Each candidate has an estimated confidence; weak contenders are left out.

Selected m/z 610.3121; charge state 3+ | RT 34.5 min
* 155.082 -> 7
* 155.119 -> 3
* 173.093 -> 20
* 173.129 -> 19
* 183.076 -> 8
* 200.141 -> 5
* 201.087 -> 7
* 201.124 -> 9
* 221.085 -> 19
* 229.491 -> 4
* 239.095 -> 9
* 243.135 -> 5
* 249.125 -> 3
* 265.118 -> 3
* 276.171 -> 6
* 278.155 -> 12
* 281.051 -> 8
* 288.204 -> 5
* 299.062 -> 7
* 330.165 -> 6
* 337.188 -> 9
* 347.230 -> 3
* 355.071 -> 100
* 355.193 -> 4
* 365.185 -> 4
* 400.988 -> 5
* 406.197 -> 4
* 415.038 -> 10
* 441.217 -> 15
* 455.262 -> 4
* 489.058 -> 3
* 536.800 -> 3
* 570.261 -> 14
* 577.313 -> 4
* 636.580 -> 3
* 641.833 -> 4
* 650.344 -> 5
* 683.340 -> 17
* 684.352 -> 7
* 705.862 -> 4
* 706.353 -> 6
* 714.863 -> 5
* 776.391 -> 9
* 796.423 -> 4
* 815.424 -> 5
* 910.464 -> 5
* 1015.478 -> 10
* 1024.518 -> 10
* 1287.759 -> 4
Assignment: EASLEFKNNLLEYMK - 99%
Modified residues: none
Formula: C82H129N19O26S
Calculated monoisotopic mass: 1827.9077 Da
Backbone bonds with an ion: 10 of 14
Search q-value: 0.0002
Observed mass: 1827.914 Da
Order taken from the database: E1-A2, S3-L4, F6-K7, M14-K15
Matched peaks: 173.093 = a2+, 183.076 = b2-H2O+, 201.087 = b2+, 278.155 = y2+, 330.165 = int SLE, 406.197 = int LEY, 441.217 = y3+, 455.262 = int NNLL, 570.261 = y4+, 641.833 = y10-NH3++, 650.344 = y10++, 683.340 = y5+, 705.862 = y11-H2O++, 706.353 = y11-NH3++, 714.863 = y11++, 776.391 = b13++, 796.423 = y6+, 910.464 = y7+, 1015.478 = b9-H2O+, 1024.518 = y8+

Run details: Recorded for this sample: organism: Plasmodium falciparum; strain: NF54; extract: streptavidin pull-down of biotinylated proteins; method: nanoLC-MS/MS Orbitrap Exploris 480 DDA positive mode. Digestion protease: trypsin. Ions fragmented via HCD.